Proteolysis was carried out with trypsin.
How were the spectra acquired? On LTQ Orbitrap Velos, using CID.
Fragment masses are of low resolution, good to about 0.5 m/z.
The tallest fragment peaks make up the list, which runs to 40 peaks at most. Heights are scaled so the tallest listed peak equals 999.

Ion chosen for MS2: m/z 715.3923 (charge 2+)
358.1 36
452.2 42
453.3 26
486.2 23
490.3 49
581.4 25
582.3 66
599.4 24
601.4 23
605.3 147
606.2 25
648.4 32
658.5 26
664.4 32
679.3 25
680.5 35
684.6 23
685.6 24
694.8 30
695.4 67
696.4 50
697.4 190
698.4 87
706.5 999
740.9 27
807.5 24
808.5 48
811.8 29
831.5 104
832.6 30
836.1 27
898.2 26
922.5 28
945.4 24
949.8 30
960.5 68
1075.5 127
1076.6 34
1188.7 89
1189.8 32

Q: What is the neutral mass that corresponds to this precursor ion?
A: 1428.770 Da = 2 × (m/z − 1.00728).

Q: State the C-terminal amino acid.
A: Lysine, i.e. K.

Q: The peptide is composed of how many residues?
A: The peptide is 12 residues long.

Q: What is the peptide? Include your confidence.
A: QLIDELIDELTK (99%)

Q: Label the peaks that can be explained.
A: 452.2 = b4-18; 490.3 = y4; 581.4 = b5-18; 582.3 = b5-17; 599.4 = b5; 605.3 = y5; 606.2 = y5 isotope; 695.4 = b6-17; 706.5 = precursor-18^2+; 807.5 = b7-18; 808.5 = b7-17; 831.5 = y7; 832.6 = y7 isotope; 922.5 = b8-18; 960.5 = y8; 1075.5 = y9; 1076.6 = y9 isotope; 1188.7 = y10; 1189.8 = y10 isotope

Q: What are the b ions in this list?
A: b5.

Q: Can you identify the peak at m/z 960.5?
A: What appears at m/z 960.5 is y8, namely the last 8 residues (ELIDELTK), charge 1+.

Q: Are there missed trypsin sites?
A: No, none.